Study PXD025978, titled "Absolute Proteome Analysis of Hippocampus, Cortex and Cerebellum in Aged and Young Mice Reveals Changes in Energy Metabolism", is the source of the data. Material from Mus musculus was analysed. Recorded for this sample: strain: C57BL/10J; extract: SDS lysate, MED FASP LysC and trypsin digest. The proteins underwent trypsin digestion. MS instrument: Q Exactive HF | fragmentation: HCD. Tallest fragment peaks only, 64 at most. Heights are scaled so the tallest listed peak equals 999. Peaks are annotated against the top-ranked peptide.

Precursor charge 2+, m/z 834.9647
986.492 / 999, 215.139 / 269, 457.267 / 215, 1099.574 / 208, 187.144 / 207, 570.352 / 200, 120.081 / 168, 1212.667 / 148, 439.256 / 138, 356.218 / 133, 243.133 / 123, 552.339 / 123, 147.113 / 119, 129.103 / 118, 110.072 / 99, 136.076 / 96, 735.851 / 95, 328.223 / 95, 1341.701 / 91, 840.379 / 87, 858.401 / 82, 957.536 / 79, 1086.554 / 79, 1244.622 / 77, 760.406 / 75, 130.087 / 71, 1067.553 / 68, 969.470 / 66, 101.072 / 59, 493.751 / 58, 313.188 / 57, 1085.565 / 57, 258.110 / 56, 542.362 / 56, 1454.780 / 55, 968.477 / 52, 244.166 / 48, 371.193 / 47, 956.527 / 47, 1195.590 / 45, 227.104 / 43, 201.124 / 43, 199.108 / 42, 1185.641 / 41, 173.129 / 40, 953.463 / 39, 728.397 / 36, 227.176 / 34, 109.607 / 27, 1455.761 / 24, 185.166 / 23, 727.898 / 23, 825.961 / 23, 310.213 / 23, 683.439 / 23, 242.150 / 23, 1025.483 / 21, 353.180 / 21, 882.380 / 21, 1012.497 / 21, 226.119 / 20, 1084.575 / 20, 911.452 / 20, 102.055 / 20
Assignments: {"147.113": "y1 +K", "986.492": "y8", "493.751": "y8^2", "1099.574": "y9 +I", "1212.667": "y10 +L", "1341.701": "y11 +E", "1454.780": "y12 +L", "727.898": "y12^2", "215.139": "b2 +TL", "328.223": "b3 +L", "457.267": "b4 +E", "570.352": "b5 +L", "683.439": "b6 +I", "129.103": "y1-H2O", "130.087": "y1-NH3", "968.477": "y8-H2O", "969.470": "y8-NH3", "310.213": "b3-H2O", "439.256": "b4-H2O", "552.339": "b5-H2O", "187.144": "a2", "825.961": "precursor-H2O^2", "199.108": "internal-PE-CO", "227.104": "internal-PE", "227.176": "internal-LL", "243.133": "internal-LE", "356.218": "internal-LLE", "102.055": "Imm-E", "728.397": "y12^2 M+1"}
ID: TLLELIPELRDNDK
Assignment confidence: confident
Calculated monoisotopic mass: 1667.9094 Da | Error: +3.3 ppm | Share of listed intensity explained: 67% | Source protein: Leucine-rich PPR motif-containing protein, mitochondrial (Lrpprc, Q6PB66) | Stretches of unproven order: T1-L2, P7-D13